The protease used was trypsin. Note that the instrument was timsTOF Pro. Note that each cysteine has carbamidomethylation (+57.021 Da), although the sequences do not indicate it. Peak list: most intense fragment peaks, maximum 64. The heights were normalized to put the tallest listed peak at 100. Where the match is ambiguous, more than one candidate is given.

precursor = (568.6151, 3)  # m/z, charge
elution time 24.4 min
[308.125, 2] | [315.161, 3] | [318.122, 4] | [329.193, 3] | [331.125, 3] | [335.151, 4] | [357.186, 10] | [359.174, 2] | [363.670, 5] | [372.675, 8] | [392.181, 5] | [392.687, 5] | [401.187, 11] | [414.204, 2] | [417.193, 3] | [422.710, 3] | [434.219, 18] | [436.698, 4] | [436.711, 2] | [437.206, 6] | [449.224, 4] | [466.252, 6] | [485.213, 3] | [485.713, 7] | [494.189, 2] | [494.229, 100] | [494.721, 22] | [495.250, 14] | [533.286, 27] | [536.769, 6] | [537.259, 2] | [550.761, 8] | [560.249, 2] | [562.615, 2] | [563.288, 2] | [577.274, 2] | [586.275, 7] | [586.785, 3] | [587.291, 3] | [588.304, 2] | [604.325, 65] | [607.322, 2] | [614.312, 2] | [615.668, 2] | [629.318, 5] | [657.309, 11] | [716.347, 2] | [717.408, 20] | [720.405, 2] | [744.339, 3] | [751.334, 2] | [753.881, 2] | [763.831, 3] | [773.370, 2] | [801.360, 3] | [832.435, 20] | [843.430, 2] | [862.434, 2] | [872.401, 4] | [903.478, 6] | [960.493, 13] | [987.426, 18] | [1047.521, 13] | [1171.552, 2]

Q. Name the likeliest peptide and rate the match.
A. RAEHYSGADIAVVCR (99%)

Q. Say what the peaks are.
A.
335.151	y2
434.219	y3
533.286	y4
604.325	y5
717.408	y6
832.435	y7
903.478	y8
960.493	y9
1047.521	y10
357.186	b3
657.309	b5
744.339	b6
372.675	b6++
801.360	b7
401.187	b7++
872.401	b8
436.698	b8++
987.426	b9
550.761	b10++
1171.552	b11
586.275	b11++
318.122	y2-NH3
417.193	y3-NH3
587.291	y5-NH3
363.670	b6-H2O++
392.181	b7-H2O++
485.213	b9-H2O++
485.713	b9-NH3++
577.274	b11-H2O++
329.193	a3
629.318	a5
716.347	a6
773.370	a7
562.615	prec-H2O+++
308.125	int YSG
331.125	int SGAD
359.174	int VVC

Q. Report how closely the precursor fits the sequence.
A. Calculation gives m/z 568.6143, hence an error of +1.5 ppm.

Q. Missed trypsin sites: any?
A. Count: 1. Location: after R1.

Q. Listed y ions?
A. y2, y3, y4, y5, y6, y7, y8, y9 and y10.